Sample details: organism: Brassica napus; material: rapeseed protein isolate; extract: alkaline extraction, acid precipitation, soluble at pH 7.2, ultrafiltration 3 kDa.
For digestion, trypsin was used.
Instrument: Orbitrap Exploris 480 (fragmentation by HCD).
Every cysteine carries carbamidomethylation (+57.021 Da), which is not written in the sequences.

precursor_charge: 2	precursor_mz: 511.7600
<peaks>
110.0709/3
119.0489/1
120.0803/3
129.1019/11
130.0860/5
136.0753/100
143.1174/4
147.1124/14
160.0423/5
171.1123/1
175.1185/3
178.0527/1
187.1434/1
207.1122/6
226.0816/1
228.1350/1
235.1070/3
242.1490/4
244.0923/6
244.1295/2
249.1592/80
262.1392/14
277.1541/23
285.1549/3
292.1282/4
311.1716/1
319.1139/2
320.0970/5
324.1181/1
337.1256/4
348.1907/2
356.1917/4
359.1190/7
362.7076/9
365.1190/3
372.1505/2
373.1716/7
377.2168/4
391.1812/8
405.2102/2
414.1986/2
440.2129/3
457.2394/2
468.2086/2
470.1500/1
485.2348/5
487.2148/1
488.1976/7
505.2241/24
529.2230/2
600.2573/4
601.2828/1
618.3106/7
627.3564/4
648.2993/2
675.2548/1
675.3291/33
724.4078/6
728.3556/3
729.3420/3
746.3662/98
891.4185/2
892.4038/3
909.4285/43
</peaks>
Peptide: IYAGINEDK
Confidence in the match: 99%
Monoisotopic mass: 1021.5080 Da
Intensity explained: 87%
Cleavages seen: 8 of 8
Order not fixed by the main ion series: none
Interpreted peaks: 147.11 [y1]; 262.14 [y2]; 391.18 [y3]; 505.22 [y4]; 618.31 [y5]; 675.33 [y6]; 746.37 [y7]; 909.43 [y8]; 277.15 [b2]; 348.19 [b3]; 405.21 [b4]; 129.10 [y1-H2O]; 130.09 [y1-NH3]; 244.13 [y2-H2O]; 373.17 [y3-H2O]; 487.21 [y4-H2O]; 488.20 [y4-NH3]; 601.28 [y5-NH3]; 728.36 [y7-H2O]; 729.34 [y7-NH3]; 891.42 [y8-H2O]; 892.40 [y8-NH3]; 249.16 [a2]; 377.22 [a4]; 143.12 [int. GI-CO]; 171.11 [int. GI]; 207.11 [int. YA-CO]; 226.08 [int. NE-H2O]; 228.14 [int. IN]; 235.11 [int. YA]; 242.15 [int. AGI]; 244.09 [int. NE]; 285.15 [int. GIN]; 292.13 [int. YAG]; 356.19 [int. AGIN]; 359.12 [int. NED]; 414.20 [int. GINE]; 136.08 [imm(Y)]